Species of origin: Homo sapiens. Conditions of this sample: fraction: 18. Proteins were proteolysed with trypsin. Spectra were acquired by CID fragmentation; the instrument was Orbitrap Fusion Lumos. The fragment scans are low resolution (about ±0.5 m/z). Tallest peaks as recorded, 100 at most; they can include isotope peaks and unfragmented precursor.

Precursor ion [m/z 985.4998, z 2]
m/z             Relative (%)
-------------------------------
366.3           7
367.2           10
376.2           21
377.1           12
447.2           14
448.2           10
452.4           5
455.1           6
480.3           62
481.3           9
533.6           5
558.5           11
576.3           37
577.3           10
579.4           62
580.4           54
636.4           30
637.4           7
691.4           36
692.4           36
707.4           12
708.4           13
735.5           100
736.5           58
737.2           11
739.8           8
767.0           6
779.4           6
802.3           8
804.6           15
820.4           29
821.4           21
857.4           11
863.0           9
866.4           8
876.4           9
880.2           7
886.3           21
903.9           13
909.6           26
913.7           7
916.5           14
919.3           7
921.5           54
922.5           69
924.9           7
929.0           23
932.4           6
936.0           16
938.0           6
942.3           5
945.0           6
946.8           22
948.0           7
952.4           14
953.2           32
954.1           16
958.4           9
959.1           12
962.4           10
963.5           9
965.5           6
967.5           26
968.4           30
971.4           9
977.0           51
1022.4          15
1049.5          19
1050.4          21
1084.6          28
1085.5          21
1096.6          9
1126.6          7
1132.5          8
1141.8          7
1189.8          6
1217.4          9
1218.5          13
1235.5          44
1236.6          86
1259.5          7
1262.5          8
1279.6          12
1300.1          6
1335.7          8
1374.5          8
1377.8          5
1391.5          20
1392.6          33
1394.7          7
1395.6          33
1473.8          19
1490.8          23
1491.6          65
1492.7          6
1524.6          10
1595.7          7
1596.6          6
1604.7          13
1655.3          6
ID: [TMT6plex]-HLVGVC[Trioxidation]YTEDEAK[TMT6plex] (90%)
Modified residues: a TMT 6/10/11-plex tag on the N-terminus, trioxidation on C6 and a TMT 6/10/11-plex tag on K13; Chemical formula: C79[13C]8H138N18[15N]2O29S; Calculated monoisotopic mass: 1968.9868 Da; Precursor mass error: -0.9 ppm; Matched intensity: 39%; Backbone bonds with an ion: 12 of 12; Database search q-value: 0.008; From protein: Cytochrome c1, heme protein, mitochondrial (CYC1, P08574); Taxon: Homo sapiens; Neutral mass: 1968.985 Da
Assigned peaks:
b1 367.2
y1 376.2
y2 447.2
a2 452.4
b2 480.3
b2 isotope 481.3
y3 576.3
y3 isotope 577.3
b3 579.4
b4 636.4
b4 isotope 637.4
y4 691.4
a5 707.4
b5 735.5
b5 isotope 736.5
y5 820.4
y6 921.5
b7 1049.5
y7 1084.6
y7 isotope 1085.5
b8-18 1132.5
y8-17 1218.5
y8 1235.5
b9 1279.6
y10 1391.5
b10 1394.7
y11 1490.8